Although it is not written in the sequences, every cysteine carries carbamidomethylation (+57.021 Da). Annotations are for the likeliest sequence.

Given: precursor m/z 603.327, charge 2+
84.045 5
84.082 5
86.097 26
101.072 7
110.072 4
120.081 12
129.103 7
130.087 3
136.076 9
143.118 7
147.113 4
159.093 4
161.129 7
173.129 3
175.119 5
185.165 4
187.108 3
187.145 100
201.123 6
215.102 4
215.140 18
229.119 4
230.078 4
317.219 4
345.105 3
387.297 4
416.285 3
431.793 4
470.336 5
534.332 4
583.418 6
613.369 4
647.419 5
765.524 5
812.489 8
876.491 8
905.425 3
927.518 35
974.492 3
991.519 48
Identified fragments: none
Top hit: not identified

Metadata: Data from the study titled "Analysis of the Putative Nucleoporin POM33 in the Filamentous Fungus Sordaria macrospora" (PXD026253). Biological source: Sordaria macrospora. Sample conditions: material: mycelium; medium: biomalt maize medium (BMM), liquid; time: 3 days growth; extract: anti-TagRFP-T pulldown, in-gel tryptic digest. The protease here was trypsin. Instrument of acquisition: Q Exactive HF. Fragments with a clear isotope pattern were recalculated as singly charged ions.